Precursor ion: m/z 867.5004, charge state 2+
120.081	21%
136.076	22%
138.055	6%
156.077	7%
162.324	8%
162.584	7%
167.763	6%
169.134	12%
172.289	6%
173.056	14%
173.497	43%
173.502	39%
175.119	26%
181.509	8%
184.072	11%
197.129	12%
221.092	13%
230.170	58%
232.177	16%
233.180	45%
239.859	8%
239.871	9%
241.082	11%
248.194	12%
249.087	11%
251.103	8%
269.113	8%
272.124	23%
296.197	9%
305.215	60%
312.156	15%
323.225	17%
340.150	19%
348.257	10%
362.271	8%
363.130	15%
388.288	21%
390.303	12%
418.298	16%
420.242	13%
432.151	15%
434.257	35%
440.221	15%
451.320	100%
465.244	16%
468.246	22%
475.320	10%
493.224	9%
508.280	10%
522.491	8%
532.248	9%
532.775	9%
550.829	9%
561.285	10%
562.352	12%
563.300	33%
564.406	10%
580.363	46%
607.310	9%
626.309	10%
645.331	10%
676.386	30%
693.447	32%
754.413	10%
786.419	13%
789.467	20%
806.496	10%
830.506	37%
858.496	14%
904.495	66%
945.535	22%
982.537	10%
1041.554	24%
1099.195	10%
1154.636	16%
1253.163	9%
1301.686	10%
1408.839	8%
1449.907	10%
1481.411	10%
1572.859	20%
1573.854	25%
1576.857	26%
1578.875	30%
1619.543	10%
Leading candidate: [TMTpro]-EELLDHLEK[TMTpro]
Confidence: very high, 99%
Alternatives: nothing close
Modified residues: a TMTpro tag on the N-terminus and a TMTpro tag on K9
Matched intensity: 35%
Backbone bonds with an ion: 8 of 8
From protein: Tropomodulin-1 (Tmod1, P70567)
Taxon: Rattus norvegicus
Order not fixed by the main ion series: none
Ions assigned: cleaved tag at 305.215; b1+ at 434.257; y1+ at 451.320; y2-H2O+ at 562.352; b2+ at 563.300; y2+ at 580.363; b3+ at 676.386; y3+ at 693.447; b4+ at 789.467; y4+ at 830.506; prec-H2O++ at 858.496; b5+ at 904.495; y5+ at 945.535; b6+ at 1041.554; b7+ at 1154.636

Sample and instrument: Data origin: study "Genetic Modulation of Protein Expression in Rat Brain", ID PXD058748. Taxonomy: Rattus norvegicus. The sample: material: whole brain. For digestion, trypsin was used. The instrument in this experiment was Orbitrap Fusion; ions were fragmented by HCD.